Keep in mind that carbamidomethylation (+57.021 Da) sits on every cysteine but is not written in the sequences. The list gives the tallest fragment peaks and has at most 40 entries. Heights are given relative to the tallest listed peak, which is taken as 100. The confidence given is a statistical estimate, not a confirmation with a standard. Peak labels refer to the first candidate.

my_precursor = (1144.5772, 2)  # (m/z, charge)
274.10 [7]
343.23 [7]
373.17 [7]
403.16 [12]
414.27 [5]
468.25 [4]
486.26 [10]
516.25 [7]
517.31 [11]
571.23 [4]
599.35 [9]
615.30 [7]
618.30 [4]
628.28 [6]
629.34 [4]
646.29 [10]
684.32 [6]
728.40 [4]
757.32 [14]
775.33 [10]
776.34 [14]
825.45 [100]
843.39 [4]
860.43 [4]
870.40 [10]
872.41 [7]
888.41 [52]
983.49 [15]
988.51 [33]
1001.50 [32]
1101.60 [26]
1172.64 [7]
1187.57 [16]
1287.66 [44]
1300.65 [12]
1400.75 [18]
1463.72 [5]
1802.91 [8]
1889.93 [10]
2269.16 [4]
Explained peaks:
274.10 → b3
343.23 → y3
373.17 → b4
403.16 → internal LCE
414.27 → y4
468.25 → b5-H2O
486.26 → b5
516.25 → internal LCEL
599.35 → y6
618.30 → a6
628.28 → b6-H2O
646.29 → b6
728.40 → y7
757.32 → b7-H2O
775.33 → b7
825.45 → y8
870.40 → b8-H2O
888.41 → b8
983.49 → b9-H2O
988.51 → y9
1001.50 → b9
1101.60 → y10
1172.64 → y11
1187.57 → b11
1287.66 → y12
1300.65 → b12
1400.75 → y13
1463.72 → b13
1802.91 → y16
Top hit: DGTVLCELIN[Deamidated]ALYPEGQAPVK [confident]
PTMs: deamidation on N10; Precursor mass error: -0.3 ppm; Matched intensity: 87%; Bond coverage: 15 of 20; Source protein: Transgelin-2 (TAGLN2, P37802); Observed mass: 2287.140 Da; Residues whose order the peaks leave open: D1-T3, G16-Q17, P19-K21

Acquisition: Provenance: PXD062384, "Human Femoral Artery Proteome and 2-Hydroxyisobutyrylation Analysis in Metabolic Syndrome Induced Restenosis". Species of origin: Homo sapiens. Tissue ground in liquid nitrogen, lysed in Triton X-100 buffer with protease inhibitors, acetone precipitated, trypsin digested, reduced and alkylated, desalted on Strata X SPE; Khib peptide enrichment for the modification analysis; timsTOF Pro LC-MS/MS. Digestion was done with trypsin. Instrument used: timsTOF Pro. Processing: isotope clusters collapsed and converted to charge 1; other peaks left as measured.